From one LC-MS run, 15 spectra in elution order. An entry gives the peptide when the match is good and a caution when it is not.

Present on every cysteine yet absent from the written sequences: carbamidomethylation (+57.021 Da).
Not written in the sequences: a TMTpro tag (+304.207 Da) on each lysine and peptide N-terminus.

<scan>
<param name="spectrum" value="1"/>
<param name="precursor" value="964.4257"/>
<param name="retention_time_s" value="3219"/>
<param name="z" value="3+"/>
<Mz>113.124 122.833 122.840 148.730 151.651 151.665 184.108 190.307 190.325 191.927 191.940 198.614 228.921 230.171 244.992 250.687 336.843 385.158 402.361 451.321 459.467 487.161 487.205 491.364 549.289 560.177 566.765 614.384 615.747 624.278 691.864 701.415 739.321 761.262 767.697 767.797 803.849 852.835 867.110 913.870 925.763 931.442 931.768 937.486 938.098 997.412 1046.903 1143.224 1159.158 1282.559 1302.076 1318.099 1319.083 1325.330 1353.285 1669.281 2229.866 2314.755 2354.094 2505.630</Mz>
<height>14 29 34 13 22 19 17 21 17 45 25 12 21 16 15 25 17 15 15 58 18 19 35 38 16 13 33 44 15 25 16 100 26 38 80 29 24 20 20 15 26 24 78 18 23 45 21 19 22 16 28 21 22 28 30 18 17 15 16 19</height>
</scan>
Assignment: EDRENS[Phospho]DDTEEEEEVSYK
Match confidence: confident
Bond coverage: 6 of 17
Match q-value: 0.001
Precursor neutral mass: 2890.255 Da
Order taken from the database: E1-D2, R3-D7, D8-E11, E12-V15
Peak identities: y1 (451.32); int. EEEV (487.21); b2 (549.29); b7-H3PO4(2+) (566.77); y2 (614.38); b7(2+) (615.75); b8-H3PO4(2+) (624.28); y3 (701.42); b10-H3PO4(2+) (739.32); b11-H3PO4(2+) (803.85); b11(2+) (852.84); b5-NH3 (931.44); parent-H3PO4(3+) (931.77); b14-H3PO4(2+) (997.41)

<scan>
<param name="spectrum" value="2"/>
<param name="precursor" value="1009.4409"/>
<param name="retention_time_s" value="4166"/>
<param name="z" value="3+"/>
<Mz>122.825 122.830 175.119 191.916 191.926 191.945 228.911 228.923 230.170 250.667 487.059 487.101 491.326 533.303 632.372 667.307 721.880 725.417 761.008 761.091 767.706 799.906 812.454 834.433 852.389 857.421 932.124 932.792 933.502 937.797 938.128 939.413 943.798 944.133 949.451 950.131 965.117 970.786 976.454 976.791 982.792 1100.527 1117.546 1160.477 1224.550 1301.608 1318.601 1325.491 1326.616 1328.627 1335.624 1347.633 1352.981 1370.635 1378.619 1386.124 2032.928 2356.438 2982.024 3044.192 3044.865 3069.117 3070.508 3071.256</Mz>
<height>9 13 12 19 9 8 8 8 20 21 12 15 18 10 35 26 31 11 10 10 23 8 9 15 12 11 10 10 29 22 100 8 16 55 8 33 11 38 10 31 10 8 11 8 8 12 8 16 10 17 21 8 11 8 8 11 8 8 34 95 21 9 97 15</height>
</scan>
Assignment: SCDNASAKSS[Phospho]DS[Phospho]DVSDVSAISR
Match confidence: possible
Not ruled out: SCDNASAKS[Phospho]SDS[Phospho]DVSDVSAISR, unlikely
Precursor neutral mass: 3025.301 Da
Peak identities, assuming the first: y1 (175.12); y5 (533.30); y6 (632.37); b3 (667.31); b8(2+) (721.88); b10-H3PO4(2+) (799.91); y8 (834.43); b5 (852.39); b11-H3PO4(2+) (857.42); y9 (933.50); b6 (939.41); parent-H3PO4(3+) (976.79); y11-H3PO4 (1117.55)

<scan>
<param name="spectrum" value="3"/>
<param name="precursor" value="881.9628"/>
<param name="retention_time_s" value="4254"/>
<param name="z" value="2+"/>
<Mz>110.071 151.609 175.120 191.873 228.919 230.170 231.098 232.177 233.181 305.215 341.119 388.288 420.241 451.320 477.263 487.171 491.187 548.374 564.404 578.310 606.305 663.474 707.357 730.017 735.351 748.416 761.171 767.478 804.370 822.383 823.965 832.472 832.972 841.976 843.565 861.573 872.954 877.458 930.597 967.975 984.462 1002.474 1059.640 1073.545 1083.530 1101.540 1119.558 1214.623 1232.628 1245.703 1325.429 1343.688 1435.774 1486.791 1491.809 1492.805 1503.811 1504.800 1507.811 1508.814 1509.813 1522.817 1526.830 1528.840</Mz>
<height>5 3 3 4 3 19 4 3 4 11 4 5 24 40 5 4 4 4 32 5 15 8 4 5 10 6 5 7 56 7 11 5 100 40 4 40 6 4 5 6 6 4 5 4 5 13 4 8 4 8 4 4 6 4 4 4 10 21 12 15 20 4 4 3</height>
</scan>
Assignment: DGEES[Phospho]PTVLK
Match confidence: confident
Bond coverage: 8 of 9
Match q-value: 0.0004
Precursor neutral mass: 1761.911 Da
Order taken from the database: P6-T7
Peak identities: cleaved tag (305.22); b1 (420.24); y1 (451.32); b2 (477.26); y2 (564.40); a3 (578.31); b3 (606.31); y3 (663.47); a4 (707.36); b4 (735.35); b5-H3PO4 (804.37); parent-H3PO4(2+) (832.97); y5-H2O (843.57); y5 (861.57); parent-H2O(2+) (872.95); y6-H3PO4 (930.60); b7-H3PO4 (1002.47); y7-H3PO4 (1059.64); b8-H3PO4 (1101.54); b9-H3PO4 (1214.62); y9-H3PO4 (1245.70); y9 (1343.69)

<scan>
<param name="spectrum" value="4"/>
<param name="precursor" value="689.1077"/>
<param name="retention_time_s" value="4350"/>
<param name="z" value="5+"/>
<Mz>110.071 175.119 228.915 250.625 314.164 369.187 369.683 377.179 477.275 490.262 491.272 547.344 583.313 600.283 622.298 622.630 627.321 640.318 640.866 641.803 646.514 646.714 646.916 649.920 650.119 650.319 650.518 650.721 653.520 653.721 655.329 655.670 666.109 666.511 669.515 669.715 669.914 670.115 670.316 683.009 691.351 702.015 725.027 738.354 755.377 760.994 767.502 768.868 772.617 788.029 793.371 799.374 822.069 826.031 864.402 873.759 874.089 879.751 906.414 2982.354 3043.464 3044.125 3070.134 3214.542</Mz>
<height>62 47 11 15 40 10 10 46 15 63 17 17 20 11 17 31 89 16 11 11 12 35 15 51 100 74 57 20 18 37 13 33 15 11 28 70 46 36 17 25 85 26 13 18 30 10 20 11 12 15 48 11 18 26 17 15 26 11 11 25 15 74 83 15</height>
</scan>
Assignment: LESYRPDTDLS[Phospho]REDT[Phospho]GCNLQHISDR
Match confidence: probable
Not ruled out: LESYRPDT[Phospho]DLSREDT[Phospho]GCNLQHISDR, unlikely
Bond coverage: 11 of 24
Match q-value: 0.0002
Precursor neutral mass: 3440.502 Da
Order taken from the database: L1-E2, S3-R5, P6-D7, T8-D9, S11-T15, G16-L19, S23-D24
Peak identities, assuming the first: immonium H (110.07); y1 (175.12); y5(2+) (314.16); y6-H2O(2+) (369.19); y6-NH3(2+) (369.68); y3 (377.18); b5(2+) (477.28); y4 (490.26); b2 (547.34); b7(2+) (583.31); y10(2+) (600.28); y5 (627.32); y11-H3PO4(2+) (641.80); y15(3+) (649.92); parent-H3PO4(5+) (669.52); parent-H3PO4(5+) M+1 (669.72); parent-H3PO4(5+) M+2 (669.91); parent-H3PO4(5+) M+3 (670.12); b9(2+) (691.35); y6-NH3 (738.35); y6 (755.38)

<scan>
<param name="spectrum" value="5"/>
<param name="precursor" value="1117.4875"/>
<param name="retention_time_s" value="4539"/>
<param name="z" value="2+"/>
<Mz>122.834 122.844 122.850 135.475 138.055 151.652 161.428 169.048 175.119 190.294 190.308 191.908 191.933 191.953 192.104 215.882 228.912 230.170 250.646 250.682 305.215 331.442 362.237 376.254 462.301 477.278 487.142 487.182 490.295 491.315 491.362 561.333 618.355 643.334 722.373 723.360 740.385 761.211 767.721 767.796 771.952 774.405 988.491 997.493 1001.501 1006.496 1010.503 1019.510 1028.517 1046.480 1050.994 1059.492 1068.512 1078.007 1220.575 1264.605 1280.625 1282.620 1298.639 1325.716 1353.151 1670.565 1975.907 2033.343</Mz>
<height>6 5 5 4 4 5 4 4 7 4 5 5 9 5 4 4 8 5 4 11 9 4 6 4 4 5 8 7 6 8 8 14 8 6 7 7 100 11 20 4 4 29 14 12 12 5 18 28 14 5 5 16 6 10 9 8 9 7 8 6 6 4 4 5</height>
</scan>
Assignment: GGAAGSS[Phospho]PEQTS[Phospho]PPGGAWR
Match confidence: possible
Not ruled out: GGAAGS[Phospho]SPEQTS[Phospho]PPGGAWR, unlikely
Precursor neutral mass: 2232.960 Da
Peak identities, assuming the first: y1 (175.12); cleaved tag (305.22); b1 (362.24); a3 (462.30); b3 (490.30); b4 (561.33); b5 (618.36); y6 (643.33); y7-NH3 (723.36); y7 (740.39); b7-H3PO4 (774.41); y12-H3PO4 (1264.61)

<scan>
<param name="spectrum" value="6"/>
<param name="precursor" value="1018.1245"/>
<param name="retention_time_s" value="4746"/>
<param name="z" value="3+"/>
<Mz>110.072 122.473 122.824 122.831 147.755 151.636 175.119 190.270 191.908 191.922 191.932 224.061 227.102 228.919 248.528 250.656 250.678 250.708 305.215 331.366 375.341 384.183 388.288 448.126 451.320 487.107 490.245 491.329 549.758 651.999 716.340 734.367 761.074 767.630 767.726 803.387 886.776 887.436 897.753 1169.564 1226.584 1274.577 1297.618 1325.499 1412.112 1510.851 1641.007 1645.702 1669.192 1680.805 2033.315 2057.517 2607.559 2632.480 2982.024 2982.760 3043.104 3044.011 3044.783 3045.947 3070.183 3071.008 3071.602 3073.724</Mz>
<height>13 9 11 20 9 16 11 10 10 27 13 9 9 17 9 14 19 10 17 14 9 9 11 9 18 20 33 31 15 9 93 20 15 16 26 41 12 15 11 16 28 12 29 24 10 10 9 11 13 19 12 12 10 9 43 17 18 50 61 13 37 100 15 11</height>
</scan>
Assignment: DGEQS[Phospho]PSEASPSAQAGPENIPEPMSR
Match confidence: probable
Bond coverage: 8 of 25
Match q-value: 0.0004
Precursor neutral mass: 3051.352 Da
Order taken from the database: D1-Q4, S5-S10, P11-Q14, P17-I20, P21-E22, P23-S25
Peak identities: y1 (175.12); cleaved tag (305.22); y4 (490.25); y6 (716.34); b4 (734.37); b5-H3PO4 (803.39); y10 (1169.56); y11 (1226.58); b10-H3PO4 (1274.58); y12 (1297.62); y16 (1680.81)

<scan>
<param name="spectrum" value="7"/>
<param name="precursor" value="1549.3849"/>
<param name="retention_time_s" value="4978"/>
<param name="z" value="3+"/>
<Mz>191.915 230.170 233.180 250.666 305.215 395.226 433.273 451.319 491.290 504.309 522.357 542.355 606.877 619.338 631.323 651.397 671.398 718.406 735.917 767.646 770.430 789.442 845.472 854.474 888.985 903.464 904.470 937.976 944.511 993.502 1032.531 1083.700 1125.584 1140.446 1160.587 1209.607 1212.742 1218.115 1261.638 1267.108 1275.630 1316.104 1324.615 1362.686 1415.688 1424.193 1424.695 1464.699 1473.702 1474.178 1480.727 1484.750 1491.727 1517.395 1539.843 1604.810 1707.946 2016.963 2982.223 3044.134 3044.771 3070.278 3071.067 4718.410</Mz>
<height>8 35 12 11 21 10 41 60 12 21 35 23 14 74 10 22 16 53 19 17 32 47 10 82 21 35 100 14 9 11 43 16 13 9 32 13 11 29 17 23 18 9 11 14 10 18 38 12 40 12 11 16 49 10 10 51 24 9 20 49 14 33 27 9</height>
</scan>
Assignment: QADVADQQTTELPAENGETENQS[Phospho]PAS[Phospho]EEEKEAK
Match confidence: confident
Bond coverage: 20 of 32
Precursor neutral mass: 4645.133 Da
Order taken from the database: P13-S23, P24-S26
Peak identities: cleaved tag (305.22); b1 (433.27); y1 (451.32); b2 (504.31); y2 (522.36); y4(2+) (542.36); y5(2+) (606.88); b3 (619.34); y3 (651.40); y6(2+) (671.40); b4 (718.41); y7(2+) (735.92); y8-H3PO4(2+) (770.43); b5 (789.44); y10-H3PO4(2+) (854.47); y10(2+) (903.46); b6 (904.47); y11-H3PO4(2+) (937.98); b7 (1032.53); y4 (1083.70); b8 (1160.59); y5 (1212.74); b9 (1261.64); y17-H3PO4(2+) (1267.11); b10 (1362.69); b11-H2O (1473.70); b11 (1491.73); y8-H3PO4 (1539.84); b12 (1604.81); y10-H3PO4 (1707.95)

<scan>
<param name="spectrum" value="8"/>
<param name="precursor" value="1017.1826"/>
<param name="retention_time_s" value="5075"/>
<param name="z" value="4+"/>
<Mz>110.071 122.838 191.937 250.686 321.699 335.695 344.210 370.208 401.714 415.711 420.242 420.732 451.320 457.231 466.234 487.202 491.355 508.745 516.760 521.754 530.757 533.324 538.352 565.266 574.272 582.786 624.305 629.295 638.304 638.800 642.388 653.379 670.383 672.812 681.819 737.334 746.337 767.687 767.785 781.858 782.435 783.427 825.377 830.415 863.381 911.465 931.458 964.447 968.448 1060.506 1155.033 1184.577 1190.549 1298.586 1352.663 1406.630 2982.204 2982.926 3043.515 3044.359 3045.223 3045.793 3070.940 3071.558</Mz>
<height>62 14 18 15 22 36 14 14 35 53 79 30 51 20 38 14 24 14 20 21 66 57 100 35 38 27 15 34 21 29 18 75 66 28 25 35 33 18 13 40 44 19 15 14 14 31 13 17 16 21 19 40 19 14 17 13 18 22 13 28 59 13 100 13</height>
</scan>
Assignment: DLHCTESQSEASTEEGHDS[Phospho]LSVGS[Phospho]FEEDSK
Match confidence: possible
Not ruled out: DLHCTESQSEASTEEGHDSLS[Phospho]VGS[Phospho]FEEDSK, unlikely; DLHCTESQSEAST[Phospho]EEGHDSLSVGS[Phospho]FEEDSK, unlikely
Precursor neutral mass: 4064.701 Da
Peak identities, assuming the first: immonium H (110.07); b3(2+) (335.70); b4(2+) (415.71); b1 (420.24); y1 (451.32); b5-H2O(2+) (457.23); b5(2+) (466.23); b6-H2O(2+) (521.75); b6(2+) (530.76); b2 (533.32); y2 (538.35); b7-H2O(2+) (565.27); b7(2+) (574.27); b8-H2O(2+) (629.30); b8(2+) (638.30); b8(2+) M+1 (638.80); a3 (642.39); y3 (653.38); b3 (670.38); b9-H2O(2+) (672.81); b9(2+) (681.82); b10-H2O(2+) (737.33); b10(2+) (746.34); b11(2+) (781.86); b12(2+) (825.38); b4 (830.42); y5 (911.47); b5 (931.46); b6 (1060.51); y8-H3PO4 (1184.58)

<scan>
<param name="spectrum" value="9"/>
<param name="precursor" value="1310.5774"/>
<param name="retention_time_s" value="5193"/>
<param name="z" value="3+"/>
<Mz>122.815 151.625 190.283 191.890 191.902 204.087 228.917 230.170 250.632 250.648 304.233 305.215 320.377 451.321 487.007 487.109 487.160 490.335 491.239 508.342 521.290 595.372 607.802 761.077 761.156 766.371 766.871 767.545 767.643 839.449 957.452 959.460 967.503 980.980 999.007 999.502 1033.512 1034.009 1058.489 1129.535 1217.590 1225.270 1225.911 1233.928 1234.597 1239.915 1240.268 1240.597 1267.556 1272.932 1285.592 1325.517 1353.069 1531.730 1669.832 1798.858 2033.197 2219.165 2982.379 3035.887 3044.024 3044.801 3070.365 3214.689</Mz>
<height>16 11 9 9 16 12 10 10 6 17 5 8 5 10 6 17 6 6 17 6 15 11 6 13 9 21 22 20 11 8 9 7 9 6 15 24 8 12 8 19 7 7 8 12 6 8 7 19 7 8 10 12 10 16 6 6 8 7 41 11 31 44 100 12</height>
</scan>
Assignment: TDSFS[Phospho]NTASS[Phospho]PDATSPTGPLPSDQHQEDSGK
Match confidence: unlikely
Not ruled out: TDSFS[Phospho]NTASSPDATS[Phospho]PTGPLPSDQHQEDSGK, unlikely; TDS[Phospho]FSNTASS[Phospho]PDATSPTGPLPSDQHQEDSGK, unlikely; TDSFSNTASS[Phospho]PDATS[Phospho]PTGPLPSDQHQEDSGK, unlikely
Precursor neutral mass: 3928.710 Da
Peak identities, assuming the first: cleaved tag (305.22); y1 (451.32); y2-H2O (490.34); y2 (508.34); b2 (521.29); y3 (595.37); y11(2+) (766.37); y11(2+) M+1 (766.87); y5 (839.45); y6 (967.50); y16(2+) (999.01); y16(2+) M+1 (999.50); y17-H2O(2+) (1033.51); y17-NH3(2+) (1034.01); y21(2+) (1234.60); y11 (1531.73)

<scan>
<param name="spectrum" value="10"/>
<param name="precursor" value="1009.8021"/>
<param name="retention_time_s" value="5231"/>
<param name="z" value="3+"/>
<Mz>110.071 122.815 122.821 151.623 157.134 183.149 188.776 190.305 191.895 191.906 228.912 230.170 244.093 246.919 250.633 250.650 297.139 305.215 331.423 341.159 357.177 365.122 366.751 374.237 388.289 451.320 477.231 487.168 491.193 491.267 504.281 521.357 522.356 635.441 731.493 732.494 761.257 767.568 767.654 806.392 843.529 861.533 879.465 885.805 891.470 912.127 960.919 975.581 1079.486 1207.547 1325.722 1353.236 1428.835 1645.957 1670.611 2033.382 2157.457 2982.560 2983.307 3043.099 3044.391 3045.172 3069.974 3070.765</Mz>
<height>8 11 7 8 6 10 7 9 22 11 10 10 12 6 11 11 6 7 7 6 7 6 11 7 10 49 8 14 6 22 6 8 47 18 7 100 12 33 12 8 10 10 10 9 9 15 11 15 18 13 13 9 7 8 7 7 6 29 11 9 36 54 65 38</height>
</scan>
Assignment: S[Phospho]SDDTTDAQM[Oxidation]DEQDLNEPLAK
Match confidence: unlikely
Not ruled out: SSDDT[Phospho]TDAQM[Oxidation]DEQDLNEPLAK, unlikely; SSDDTT[Phospho]DAQM[Oxidation]DEQDLNEPLAK, unlikely; SS[Phospho]DDTTDAQM[Oxidation]DEQDLNEPLAK, unlikely
Precursor neutral mass: 3026.384 Da
Peak identities, assuming the first: cleaved tag (305.22); int. QDL (357.18); y4(2+) (366.75); y1 (451.32); y2 (522.36); y3 (635.44); y4 (732.49); y5-H2O (843.53); y5 (861.53); y6 (975.58); b8-H3PO4 (1079.49); b9-H3PO4 (1207.55)

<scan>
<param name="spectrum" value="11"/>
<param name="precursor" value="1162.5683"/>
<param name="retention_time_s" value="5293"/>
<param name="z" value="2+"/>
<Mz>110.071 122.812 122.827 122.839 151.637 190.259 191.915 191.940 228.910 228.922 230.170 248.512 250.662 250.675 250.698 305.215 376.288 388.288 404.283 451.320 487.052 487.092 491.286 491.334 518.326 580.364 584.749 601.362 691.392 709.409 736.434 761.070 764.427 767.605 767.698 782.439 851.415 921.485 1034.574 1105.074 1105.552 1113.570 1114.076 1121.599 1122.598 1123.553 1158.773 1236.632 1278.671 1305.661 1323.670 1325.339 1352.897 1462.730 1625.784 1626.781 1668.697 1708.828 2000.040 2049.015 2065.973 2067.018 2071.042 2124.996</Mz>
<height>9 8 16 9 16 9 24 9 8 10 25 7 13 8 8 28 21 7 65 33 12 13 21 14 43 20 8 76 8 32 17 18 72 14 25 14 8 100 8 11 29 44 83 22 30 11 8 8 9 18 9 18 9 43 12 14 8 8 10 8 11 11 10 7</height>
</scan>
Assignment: VNT[Phospho]YPEDSLPDEEK
Match confidence: confident
Bond coverage: 11 of 13
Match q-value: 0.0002
Precursor neutral mass: 2323.122 Da
Order taken from the database: P5-E6, P10-D11
Peak identities: cleaved tag (305.22); a1 (376.29); b1 (404.28); y1 (451.32); b2 (518.33); y2 (580.36); b3-H3PO4 (601.36); y3-H2O (691.39); y3 (709.41); b4-H3PO4 (764.43); y5 (921.49); y6 (1034.57); b7-H3PO4 (1105.55); parent-H3PO4(2+) (1113.57); parent-H3PO4(2+) M+1 (1114.08); y7 (1121.60); y7 M+1 (1122.60); y8 (1236.63); b9-H3PO4 (1305.66); y10 (1462.73); y11 (1625.78); y11 M+1 (1626.78); y12-H3PO4 (1708.83)

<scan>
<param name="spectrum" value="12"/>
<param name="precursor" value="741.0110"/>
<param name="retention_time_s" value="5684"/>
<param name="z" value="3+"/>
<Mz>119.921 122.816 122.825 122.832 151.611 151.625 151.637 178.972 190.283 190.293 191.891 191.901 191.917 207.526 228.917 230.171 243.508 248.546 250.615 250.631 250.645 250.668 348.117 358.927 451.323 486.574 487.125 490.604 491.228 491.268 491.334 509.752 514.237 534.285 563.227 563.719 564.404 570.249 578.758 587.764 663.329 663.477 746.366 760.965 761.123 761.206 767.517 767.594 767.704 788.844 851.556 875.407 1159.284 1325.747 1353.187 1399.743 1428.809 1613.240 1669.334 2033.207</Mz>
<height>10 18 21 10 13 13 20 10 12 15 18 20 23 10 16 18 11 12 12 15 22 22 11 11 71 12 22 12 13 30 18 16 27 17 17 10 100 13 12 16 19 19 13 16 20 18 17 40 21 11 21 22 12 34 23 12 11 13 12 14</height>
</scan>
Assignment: NDET[Phospho]ES[Phospho]TETSVLK
Match confidence: possible
Not ruled out: NDET[Phospho]EST[Phospho]ETSVLK, unlikely; NDETES[Phospho]T[Phospho]ETSVLK, unlikely
Precursor neutral mass: 2220.011 Da
Peak identities, assuming the first: y1 (451.32); b2 (534.29); y2 (564.40); b3 (663.33); y3 (663.48); b4-H3PO4 (746.37); y5 (851.56); b5-H3PO4 (875.41)

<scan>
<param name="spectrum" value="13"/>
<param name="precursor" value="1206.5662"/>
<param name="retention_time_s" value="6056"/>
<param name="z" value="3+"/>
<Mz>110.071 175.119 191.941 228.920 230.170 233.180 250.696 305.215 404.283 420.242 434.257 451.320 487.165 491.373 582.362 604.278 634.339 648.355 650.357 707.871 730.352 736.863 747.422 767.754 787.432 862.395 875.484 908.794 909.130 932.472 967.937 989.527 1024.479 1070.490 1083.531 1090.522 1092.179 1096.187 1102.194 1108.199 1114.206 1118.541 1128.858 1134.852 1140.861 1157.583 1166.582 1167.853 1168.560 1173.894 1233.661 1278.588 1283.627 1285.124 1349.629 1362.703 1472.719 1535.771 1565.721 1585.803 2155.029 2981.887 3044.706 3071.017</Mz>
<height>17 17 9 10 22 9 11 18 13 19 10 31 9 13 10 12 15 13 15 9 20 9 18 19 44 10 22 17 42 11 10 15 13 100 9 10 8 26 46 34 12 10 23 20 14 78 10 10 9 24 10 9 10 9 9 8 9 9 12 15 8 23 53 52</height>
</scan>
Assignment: EEALQNIS[Phospho]ADDLPDSASQAAHPQDSAFSYR
Match confidence: probable
Bond coverage: 13 of 29
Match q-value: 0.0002
Precursor neutral mass: 3616.677 Da
Order taken from the database: E2-A3, I7-D11, P13-Q18, P22-D24, S25-Y29
Peak identities: immonium H (110.07); y1 (175.12); cleaved tag (305.22); b1 (434.26); y10(2+) (604.28); b3 (634.34); y6 (730.35); b4 (747.42); b5 (875.48); y18(2+) (967.94); b6 (989.53); y19(2+) (1024.48); y9 (1070.49); parent-H3PO4(3+) (1173.89); y11 (1278.59); y12 (1349.63); b11-H3PO4 (1472.72); b12-H3PO4 (1585.80)

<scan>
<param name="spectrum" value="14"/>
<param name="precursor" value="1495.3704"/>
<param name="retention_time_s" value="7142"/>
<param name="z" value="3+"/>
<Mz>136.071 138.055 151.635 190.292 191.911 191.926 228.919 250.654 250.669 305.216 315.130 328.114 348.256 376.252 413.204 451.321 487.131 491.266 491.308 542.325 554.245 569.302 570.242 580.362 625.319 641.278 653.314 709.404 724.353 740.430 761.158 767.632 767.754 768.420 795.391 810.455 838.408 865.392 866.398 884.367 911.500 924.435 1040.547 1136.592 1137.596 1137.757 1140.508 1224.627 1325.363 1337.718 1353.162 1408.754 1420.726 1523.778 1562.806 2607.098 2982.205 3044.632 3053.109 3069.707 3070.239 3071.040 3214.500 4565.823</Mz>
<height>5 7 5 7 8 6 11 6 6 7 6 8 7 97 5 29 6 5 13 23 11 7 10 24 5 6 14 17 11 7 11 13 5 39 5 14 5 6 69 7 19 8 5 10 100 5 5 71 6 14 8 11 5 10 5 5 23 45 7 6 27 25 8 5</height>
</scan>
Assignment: APS[Phospho]PEPPTEEVAAETNSTPDDLEAQDALSPETTEEK
Match confidence: probable
Bond coverage: 13 of 35
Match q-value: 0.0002
Precursor neutral mass: 4483.089 Da
Order taken from the database: P2-E5, P6-Q25
Peak identities: cleaved tag (305.22); int. AQD (315.13); int. PDD (328.11); a1 (348.26); b1 (376.25); y1 (451.32); b3-H3PO4 (542.33); int. PPTEE (554.25); y7(2+) (569.30); int. PDDLE (570.24); y2 (580.36); int. PDDLEA (641.28); int. PPTEEV (653.31); y3 (709.40); b5-H3PO4 (768.42); y4 (810.46); a5 (838.41); b5 (866.40); y5 (911.50); y6 (1040.55); y7 (1137.60); y8 (1224.63); y9 (1337.72); y10 (1408.75); b11-H3PO4 (1420.73); y11 (1523.78); b13-H3PO4 (1562.81)

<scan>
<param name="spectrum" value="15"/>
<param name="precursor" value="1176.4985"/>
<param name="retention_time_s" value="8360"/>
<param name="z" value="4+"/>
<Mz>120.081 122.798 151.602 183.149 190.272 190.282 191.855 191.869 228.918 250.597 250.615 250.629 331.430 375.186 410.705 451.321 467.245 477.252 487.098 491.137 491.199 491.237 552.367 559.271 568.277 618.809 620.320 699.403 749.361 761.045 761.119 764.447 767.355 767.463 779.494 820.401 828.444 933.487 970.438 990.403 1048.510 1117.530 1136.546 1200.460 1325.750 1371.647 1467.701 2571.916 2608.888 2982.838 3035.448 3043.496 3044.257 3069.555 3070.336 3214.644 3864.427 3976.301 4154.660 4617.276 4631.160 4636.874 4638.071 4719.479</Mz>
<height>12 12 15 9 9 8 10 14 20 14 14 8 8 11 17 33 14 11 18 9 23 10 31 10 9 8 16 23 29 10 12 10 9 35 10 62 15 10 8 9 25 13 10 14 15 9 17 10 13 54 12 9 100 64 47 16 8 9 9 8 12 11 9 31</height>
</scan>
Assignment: DAEEALDSFGGAPLDNSADDADADGPGDS[Phospho]GDGEDELEM[Oxidation]TK
Match confidence: likely
Not ruled out: DAEEALDSFGGAPLDNS[Phospho]ADDADADGPGDSGDGEDELEM[Oxidation]TK, unlikely
Precursor neutral mass: 4701.965 Da
Peak identities, assuming the first: immonium F (120.08); y1 (451.32); y2 (552.37); b3 (620.32); y3 (699.40); b4 (749.36); y4-CH4SO (764.45); b5 (820.40); y4 (828.44); b6 (933.49); y15(2+) (990.40); b7 (1048.51); b8-H2O (1117.53); y9 (1371.65); b12 (1467.70); b39-H3PO4 (4154.66)

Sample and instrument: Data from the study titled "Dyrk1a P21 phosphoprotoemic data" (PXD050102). Organism: Mus musculus. Sample details: material: whole brain; time: postnatal day 21; extract: phosphopeptide immunoaffinity enrichment. Digest: trypsin. The spectra come from Orbitrap Fusion, and fragmentation was by HCD.